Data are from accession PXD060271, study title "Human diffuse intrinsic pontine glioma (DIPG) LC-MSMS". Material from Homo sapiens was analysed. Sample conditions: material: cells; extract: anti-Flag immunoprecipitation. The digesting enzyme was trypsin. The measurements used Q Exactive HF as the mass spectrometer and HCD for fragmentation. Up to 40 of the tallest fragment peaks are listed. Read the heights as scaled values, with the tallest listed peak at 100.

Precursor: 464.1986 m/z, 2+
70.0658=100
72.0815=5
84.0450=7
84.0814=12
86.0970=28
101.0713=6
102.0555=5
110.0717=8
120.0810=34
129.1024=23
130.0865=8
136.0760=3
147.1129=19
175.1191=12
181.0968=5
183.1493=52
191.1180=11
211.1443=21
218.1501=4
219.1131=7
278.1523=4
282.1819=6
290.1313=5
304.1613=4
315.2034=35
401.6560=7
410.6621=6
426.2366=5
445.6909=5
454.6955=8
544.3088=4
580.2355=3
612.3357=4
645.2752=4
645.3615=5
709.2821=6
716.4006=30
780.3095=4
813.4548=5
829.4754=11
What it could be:
1. FAEM[+15.9949]EER: secure, 99%
Modified residues: oxidation on M4
Chemical formula: C38H58N10O15S
Share of listed intensity explained: 17%
Bonds covered: 4 of 6
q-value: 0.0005
Protein match: Chromodomain-helicase-DNA-binding protein 4 (CHD4, Q14839)
Protein positions: 605-611
Protein's organism: Homo sapiens
Residues whose order the peaks leave open: F1-A2, M4-E5
Matched peaks:
84.0450,Imm-E-H2O
102.0555,Imm-E
120.0810,Imm-F
175.1191,y1
191.1180,a2
219.1131,b2
304.1613,y2
580.2355,y4
709.2821,y5